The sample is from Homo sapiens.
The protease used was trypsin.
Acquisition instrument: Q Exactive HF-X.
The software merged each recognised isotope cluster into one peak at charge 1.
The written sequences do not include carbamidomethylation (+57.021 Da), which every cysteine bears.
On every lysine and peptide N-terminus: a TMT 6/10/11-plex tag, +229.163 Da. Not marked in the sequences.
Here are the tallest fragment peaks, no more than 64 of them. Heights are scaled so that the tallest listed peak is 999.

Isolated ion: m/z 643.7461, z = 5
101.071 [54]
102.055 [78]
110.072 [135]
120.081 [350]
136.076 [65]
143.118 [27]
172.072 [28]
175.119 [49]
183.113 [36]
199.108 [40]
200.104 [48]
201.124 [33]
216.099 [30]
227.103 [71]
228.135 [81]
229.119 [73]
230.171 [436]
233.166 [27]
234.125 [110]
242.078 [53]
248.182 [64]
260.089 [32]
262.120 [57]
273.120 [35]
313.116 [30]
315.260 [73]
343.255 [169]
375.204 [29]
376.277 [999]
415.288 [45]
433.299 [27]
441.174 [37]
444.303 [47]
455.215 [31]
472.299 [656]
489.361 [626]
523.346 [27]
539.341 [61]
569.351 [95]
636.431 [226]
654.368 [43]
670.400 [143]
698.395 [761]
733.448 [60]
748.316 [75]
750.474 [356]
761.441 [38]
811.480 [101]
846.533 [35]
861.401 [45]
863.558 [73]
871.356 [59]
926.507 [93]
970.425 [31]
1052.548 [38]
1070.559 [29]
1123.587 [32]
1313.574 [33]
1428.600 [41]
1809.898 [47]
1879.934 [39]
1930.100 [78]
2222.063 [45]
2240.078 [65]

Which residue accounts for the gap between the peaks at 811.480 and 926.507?
The match is aspartate (D): gap 115.027, residue mass 115.027.

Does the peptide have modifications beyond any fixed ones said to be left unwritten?
No modifications to list.

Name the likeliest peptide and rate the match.
IEPELDGSAQVTSHDASTNGLINFIK (very strong, 99%)

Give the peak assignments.
mz,ion
376.277,y_1
698.395,b_4
472.299,b_2
489.361,y_2
230.171,cleaved tag
750.474,y_4
120.081,imm. F
636.431,y_3
343.255,b_1
670.400,a_4
110.072,imm. H
234.125,internal-NF-28
811.480,b_5
569.351,b_3
926.507,b_6
228.135,internal-QV
102.055,imm. E
315.260,a_1
863.558,y_5
229.119,internal-LD
227.103,internal-EP
733.448,y_4-17
262.120,internal-NF
101.071,imm. Q
242.078,internal-DGS-18
200.104,internal-AQ
444.303,a_2
2222.063,b_20-17
199.108,internal-EP-28
1879.934,b_16
1052.548,b_8-18
441.174,internal-TSHD
183.113,internal-VT-18
273.120,internal-TNG
846.533,y_5-17
201.124,internal-VT
1123.587,b_9-18
260.089,internal-DGS
455.215,internal-PELD
216.099,internal-TN
375.204,internal-INF
1070.559,b_8
172.072,internal-NG

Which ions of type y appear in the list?
y1, y2, y3, y4 and y5.

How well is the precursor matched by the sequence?
That is an error of +0.6 ppm, since the calculated m/z is 643.7457.